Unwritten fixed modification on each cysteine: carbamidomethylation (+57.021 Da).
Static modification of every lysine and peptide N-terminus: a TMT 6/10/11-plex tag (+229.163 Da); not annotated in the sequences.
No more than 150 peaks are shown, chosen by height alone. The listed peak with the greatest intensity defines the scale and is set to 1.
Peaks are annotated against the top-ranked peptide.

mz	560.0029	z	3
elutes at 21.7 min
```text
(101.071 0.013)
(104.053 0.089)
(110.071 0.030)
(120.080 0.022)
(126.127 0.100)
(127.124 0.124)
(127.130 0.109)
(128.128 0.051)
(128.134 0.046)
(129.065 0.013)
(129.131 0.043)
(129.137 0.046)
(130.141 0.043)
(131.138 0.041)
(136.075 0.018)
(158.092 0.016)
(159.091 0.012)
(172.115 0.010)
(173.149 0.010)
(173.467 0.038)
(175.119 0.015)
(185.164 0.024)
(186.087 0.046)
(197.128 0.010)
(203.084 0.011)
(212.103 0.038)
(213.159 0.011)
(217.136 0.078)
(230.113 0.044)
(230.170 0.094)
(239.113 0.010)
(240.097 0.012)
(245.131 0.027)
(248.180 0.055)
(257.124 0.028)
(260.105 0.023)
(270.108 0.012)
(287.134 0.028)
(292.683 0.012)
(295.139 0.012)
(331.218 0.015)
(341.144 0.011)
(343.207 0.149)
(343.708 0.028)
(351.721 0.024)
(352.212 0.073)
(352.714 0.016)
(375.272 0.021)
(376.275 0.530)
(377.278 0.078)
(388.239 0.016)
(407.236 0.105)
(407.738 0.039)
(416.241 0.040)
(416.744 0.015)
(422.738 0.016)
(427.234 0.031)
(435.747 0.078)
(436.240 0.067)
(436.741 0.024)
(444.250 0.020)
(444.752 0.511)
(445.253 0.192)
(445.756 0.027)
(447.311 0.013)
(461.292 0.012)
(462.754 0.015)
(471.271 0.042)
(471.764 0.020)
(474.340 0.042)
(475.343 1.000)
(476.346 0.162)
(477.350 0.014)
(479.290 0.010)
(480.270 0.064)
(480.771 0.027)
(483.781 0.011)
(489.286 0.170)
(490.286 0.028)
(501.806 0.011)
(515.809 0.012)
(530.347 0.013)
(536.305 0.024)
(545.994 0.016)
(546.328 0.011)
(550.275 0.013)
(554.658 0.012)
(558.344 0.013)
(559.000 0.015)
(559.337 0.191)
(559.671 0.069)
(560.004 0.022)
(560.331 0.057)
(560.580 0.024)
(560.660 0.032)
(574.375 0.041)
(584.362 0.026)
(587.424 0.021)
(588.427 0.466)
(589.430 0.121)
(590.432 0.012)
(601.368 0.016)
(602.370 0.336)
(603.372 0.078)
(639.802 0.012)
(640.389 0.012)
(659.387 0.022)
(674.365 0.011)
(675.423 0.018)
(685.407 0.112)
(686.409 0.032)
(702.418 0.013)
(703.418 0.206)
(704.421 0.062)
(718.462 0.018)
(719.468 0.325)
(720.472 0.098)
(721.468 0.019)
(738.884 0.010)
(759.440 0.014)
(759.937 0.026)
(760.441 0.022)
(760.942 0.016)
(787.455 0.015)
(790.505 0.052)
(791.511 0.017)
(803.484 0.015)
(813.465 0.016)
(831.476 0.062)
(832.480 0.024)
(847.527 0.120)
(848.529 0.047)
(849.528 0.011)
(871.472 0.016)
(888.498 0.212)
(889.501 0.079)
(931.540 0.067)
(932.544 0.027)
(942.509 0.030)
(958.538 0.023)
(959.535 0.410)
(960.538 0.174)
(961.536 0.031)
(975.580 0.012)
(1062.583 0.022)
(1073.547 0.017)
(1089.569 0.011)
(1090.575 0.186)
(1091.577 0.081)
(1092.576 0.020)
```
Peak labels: 376.275: y1 +K; 475.343: y2 +V; 588.427: y3 +I; 719.468: y4 +M; 790.505: y5 +A; 847.527: y6 +G; 975.580: y7 +Q; 331.218: b1 +T; 388.239: b2 +G; 489.286: b3 +T; 602.370: b4 +L; 703.418: b5 +T; 831.476: b6 +Q; 888.498: b7 +G; 959.535: b8 +A; 1090.575: b9 +M; 351.721: y4-NH3++; 471.271: b3-H2O; 584.362: b4-H2O; 685.407: b5-H2O; 813.465: b6-H2O; 871.472: b7-NH3; 942.509: b8-NH3; 1073.547: b9-NH3; 461.292: a3; 574.375: a4; 675.423: a5; 803.484: a6; 931.540: a8; 1062.583: a9; 560.004: prec+++; 129.065: int(GA); 158.092: int(QG-CO); 185.164: int(IV-CO); 186.087: int(QG); 203.084: int(AM); 212.103: int(TQ-H2O); 213.159: int(IV); 217.136: int(MI-CO); 230.113: int(TQ); 245.131: int(MI); 257.124: int(QGA); 260.105: int(GAM); 287.134: int(TQG); 101.071: imm(Q); 104.053: imm(M); 230.170: intact tag; 126.127: reporter; 127.124: reporter; 127.130: reporter; 128.128: reporter; 128.134: reporter; 129.131: reporter; 129.137: reporter; 130.141: reporter; 131.138: reporter; 377.278: y1 M+1; 476.346: y2 M+1; 477.350: y2 M+2; 490.286: b3 M+1; 589.430: y3 M+1; 590.432: y3 M+2; 603.372: b4 M+1; 686.409: b5-H2O M+1; 704.421: b5 M+1; 720.472: y4 M+1; 721.468: y4 M+2; 791.511: y5 M+1; 832.480: b6 M+1; 848.529: y6 M+1; 849.528: y6 M+2; 889.501: b7 M+1; 932.544: a8 M+1; 960.538: b8 M+1; 961.536: b8 M+2; 1091.577: b9 M+1; 1092.576: b9 M+2
Likeliest peptide: TGTLTQGAMIVK
Confidence in the match: 0.99
PTMs: only the fixed ones
Elemental formula: C68[13C]8H134N16[15N]2O21S
Calculated mass: 1676.9901 Da
Cleavages seen: 11 of 11
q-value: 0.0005
Order not fixed by the main ion series: none

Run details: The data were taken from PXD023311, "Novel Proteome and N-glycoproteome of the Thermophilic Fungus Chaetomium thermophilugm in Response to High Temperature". Organism: Thermochaetoides thermophila. Sample conditions: strain: CGMCC 3.17990; material: mycelium; medium: CCM medium; time: 3 days growth; temperature: 30, 50 and 55 °C mixed in one TMT set; fraction: 5. Enzyme used for proteolysis: trypsin. Instrument used: Q Exactive Plus. Fragmentation used: HCD.